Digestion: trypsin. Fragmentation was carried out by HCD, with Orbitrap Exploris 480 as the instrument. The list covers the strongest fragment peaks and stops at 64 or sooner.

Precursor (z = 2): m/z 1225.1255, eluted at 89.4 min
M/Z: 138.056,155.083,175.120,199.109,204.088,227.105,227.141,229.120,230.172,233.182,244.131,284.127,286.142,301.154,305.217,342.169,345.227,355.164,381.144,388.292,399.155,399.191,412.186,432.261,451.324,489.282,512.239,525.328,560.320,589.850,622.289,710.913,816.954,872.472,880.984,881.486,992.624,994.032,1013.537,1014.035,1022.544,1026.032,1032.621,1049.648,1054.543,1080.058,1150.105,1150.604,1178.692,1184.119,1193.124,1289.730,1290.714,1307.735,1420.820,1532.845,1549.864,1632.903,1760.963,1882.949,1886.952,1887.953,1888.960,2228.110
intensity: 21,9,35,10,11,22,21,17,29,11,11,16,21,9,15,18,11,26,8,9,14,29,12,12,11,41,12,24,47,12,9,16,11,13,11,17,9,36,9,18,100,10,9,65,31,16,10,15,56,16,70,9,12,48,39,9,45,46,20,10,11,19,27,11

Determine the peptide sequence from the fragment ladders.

The precursor m/z of 1225.1255 at charge 2+ translates to a neutral mass of 2448.236 Da.

y-ion series, C-terminus onward, starting at 19.018 (water plus a proton):
y1 175.120: +156.102 = R
y3 345.227: +170.107 = possibly A + V, or G + L/I
y4 432.261: +87.034 = S
y5 489.282: +57.021 = G
y6 560.320: +71.038 = A
y7 992.624: +432.304 = K(+304.21)
y8 1049.648: +57.024 = G
y9 1178.692: +129.044 = E
y10 1307.735: +129.043 = E
y11 1420.820: +113.085 = L/I
y12 1549.864: +129.044 = E
Delta mass, final y ion to intact peptide (MH+): 899.38 = an unresolved gap

The b-ion series, read from the N-terminus, with a start of 1.007 (one proton):
b 227.141: +226.134 = an unresolved gap
b 342.169: +115.028 = D
b 399.191: +57.022 = G

b 399.191 plus y 1549.864 differs from the neutral mass plus two protons by 501.20 = an unresolved gap

Partial sequence: <gap 226.134>DG<gap 501.20>ELEEGK[+304.2071]AGS<gap 170.107>R. I and L are not distinguished.

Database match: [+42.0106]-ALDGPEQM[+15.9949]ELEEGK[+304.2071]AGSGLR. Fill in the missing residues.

[+42.0106]-AL accounts for the 226.134 gap (calc. 226.132).
PEQM[+15.9949] accounts for the 501.20 gap (calc. 501.189).
GL accounts for the 170.107 gap (calc. 170.106).
Peptide mass: 2448.213 Da (calculated).

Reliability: confident
Annotation:
175.120,y1
345.227,y3
432.261,y4
489.282,y5
560.320,y6
992.624,y7
1049.648,y8
1178.692,y9
1307.735,y10
1420.820,y11
710.913,y11^2
1549.864,y12
1026.032,y16^2
1054.543,y17^2
227.141,b2
342.169,b3
399.191,b4
1032.621,y8-NH3
1289.730,y10-H2O
1290.714,y10-NH3
1532.845,y12-NH3
1632.903,y13-CH4SO
1760.963,y14-CH4SO
994.032,y16-CH4SO^2
1022.544,y17-CH4SO^2
1193.124,prec-CH4SO^2
155.083,GP internal
199.109,PE-CO internal
227.105,PE internal
229.120,LD internal
284.127,GPE internal
286.142,LDG internal
355.164,PEQ internal
399.155,DGPE internal
412.186,GPEQ internal
305.217,whole tag